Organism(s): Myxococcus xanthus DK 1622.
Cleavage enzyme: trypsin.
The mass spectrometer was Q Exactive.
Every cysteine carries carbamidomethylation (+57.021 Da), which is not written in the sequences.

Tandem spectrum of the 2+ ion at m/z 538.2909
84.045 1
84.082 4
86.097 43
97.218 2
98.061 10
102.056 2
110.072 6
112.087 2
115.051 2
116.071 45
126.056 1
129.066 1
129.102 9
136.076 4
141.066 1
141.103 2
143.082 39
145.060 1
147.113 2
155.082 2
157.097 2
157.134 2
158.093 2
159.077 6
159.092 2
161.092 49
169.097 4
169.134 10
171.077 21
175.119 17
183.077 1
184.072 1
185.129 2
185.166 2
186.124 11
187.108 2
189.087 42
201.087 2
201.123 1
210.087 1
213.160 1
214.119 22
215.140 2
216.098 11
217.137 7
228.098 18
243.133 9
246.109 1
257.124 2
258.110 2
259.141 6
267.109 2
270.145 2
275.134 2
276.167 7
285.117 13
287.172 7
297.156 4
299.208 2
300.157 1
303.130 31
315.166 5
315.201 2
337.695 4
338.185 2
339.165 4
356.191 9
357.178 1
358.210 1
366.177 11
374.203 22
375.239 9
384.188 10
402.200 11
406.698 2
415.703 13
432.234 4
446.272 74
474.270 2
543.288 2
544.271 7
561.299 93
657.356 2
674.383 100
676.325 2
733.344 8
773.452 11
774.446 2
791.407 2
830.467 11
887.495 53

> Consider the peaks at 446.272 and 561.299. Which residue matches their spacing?
The gap is 115.027, which matches asparagine (N) with deamidation, residue mass 115.027.

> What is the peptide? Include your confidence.
STGGVIN(deam)AVTR
P(correct): 99%
Alternative assignments: -

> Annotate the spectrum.
| m/z | ion |
|---|---|
| 86.10 | Imm-L/I |
| 112.09 | Imm-R-NH3 |
| 115.05 | internal GG |
| 129.10 | internal GV-CO |
| 141.07 | internal TG-H2O |
| 157.10 | internal GV |
| 158.09 | y1-NH3 |
| 159.08 | internal TG |
| 161.09 | a2 |
| 171.08 | b2-H2O |
| 175.12 | y1 |
| 185.17 | internal VI-CO |
| 189.09 | b2 |
| 201.12 | internal VT |
| 213.16 | internal VI |
| 214.12 | internal GGV |
| 216.10 | internal TGG |
| 228.10 | b3-H2O |
| 246.11 | b3 |
| 259.14 | y2-NH3 |
| 275.13 | a4 |
| 276.17 | y2 |
| 285.12 | b4-H2O |
| 300.16 | internal IN(deam)A |
| 303.13 | b4 |
| 315.17 | internal TGGV |
| 337.70 | y6(2+) |
| 358.21 | y3-NH3 |
| 374.20 | a5 |
| 375.24 | y3 |
| 384.19 | b5-H2O |
| 402.20 | b5 |
| 446.27 | y4 |
| 543.29 | y5-H2O |
| 544.27 | y5-NH3 |
| 561.30 | y5 |
| 657.36 | y6-NH3 |
| 674.38 | y6 |
| 773.45 | y7 |
| 830.47 | y8 |
| 887.50 | y9 |

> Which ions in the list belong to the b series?
b2, b3, b4 and b5.